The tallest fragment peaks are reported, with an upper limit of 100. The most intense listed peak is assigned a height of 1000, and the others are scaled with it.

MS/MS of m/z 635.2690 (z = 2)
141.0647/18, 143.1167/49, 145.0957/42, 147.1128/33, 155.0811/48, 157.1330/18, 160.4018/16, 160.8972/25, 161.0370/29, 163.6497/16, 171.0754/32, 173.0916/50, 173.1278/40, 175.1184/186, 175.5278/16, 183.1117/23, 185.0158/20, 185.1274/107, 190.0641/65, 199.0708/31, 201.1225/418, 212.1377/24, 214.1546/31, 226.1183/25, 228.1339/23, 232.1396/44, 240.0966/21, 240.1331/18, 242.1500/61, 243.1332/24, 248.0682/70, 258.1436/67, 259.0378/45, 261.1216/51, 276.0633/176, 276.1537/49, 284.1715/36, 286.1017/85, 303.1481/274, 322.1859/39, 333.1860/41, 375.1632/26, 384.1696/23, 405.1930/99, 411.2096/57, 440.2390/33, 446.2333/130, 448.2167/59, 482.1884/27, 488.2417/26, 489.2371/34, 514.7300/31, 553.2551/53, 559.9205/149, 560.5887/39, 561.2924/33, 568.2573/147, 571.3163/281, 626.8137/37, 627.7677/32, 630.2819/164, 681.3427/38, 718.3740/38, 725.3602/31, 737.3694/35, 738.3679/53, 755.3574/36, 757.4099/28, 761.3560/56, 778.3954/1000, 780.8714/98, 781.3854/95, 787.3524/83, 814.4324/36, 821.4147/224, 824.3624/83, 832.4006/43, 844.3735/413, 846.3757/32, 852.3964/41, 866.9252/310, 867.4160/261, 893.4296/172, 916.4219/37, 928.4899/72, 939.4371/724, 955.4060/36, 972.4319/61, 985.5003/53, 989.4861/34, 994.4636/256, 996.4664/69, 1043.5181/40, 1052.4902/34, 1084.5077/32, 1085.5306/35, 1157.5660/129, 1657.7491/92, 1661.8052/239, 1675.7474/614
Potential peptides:
1. DC(+57.02)TDPLYEEK | very high, 99%
Calculated mass: 1268.5231 Da
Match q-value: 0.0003
From protein: Thrombospondin type-1 domain-containing protein 7A (THSD7A, Q9UPZ6)
Residues: 813-822
Observed mass: 1268.523 Da
Order taken from the database: D1-C2
Assigned peaks: y1 147.1128, y2 276.1537, y3 405.1930, y4 568.2573, y5 681.3427, y6 778.3954, y7 893.4296, y8 994.4636, b2 276.0633, y2-H2O 258.1436, a2 248.0682

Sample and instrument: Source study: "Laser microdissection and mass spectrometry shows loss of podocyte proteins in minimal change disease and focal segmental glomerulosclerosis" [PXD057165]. Taxon: Homo sapiens. The digestion used trypsin. Instrument | Q Exactive.